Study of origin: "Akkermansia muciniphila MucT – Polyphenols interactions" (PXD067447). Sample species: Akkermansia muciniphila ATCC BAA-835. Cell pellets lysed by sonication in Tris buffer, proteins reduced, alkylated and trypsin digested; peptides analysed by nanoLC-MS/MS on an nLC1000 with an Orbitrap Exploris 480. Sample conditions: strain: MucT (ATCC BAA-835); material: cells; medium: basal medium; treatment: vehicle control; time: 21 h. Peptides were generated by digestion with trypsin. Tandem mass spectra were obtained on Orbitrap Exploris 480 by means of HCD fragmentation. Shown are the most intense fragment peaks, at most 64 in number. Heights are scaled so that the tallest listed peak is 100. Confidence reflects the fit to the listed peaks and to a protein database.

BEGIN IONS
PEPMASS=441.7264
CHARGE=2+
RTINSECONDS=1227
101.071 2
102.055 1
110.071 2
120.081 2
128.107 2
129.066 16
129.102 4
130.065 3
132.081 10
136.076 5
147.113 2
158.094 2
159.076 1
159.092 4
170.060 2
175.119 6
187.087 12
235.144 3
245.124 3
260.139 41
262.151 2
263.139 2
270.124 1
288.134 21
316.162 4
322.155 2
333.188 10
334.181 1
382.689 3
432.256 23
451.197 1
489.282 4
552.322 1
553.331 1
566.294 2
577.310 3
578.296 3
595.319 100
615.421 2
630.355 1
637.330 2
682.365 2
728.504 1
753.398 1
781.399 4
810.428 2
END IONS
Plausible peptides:
1. TWYVASR (99%)
PTMs: none | Calculated mass: 881.4396 Da | Error: -1.5 ppm | Bonds covered: 6 of 6 | Source protein: Type-4 uracil-DNA glycosylase (Amuc_1116, B2UR57) | Location: 36-42 | Protein's organism: Akkermansia muciniphila
Annotation: imm. Y = 136.08, y1-NH3 = 158.09, int(AS) = 159.08, imm. W = 159.09, y1 = 175.12, int(YV-CO) = 235.14, y2-NH3 = 245.12, a2 = 260.14, y2 = 262.15, int(YV) = 263.14, b2-H2O = 270.12, b2 = 288.13, y3-NH3 = 316.16, y3 = 333.19, y6-NH3(2+) = 382.69, y4 = 432.26, b3 = 451.20, y5-H2O = 577.31, y5-NH3 = 578.30, y5 = 595.32, y6 = 781.40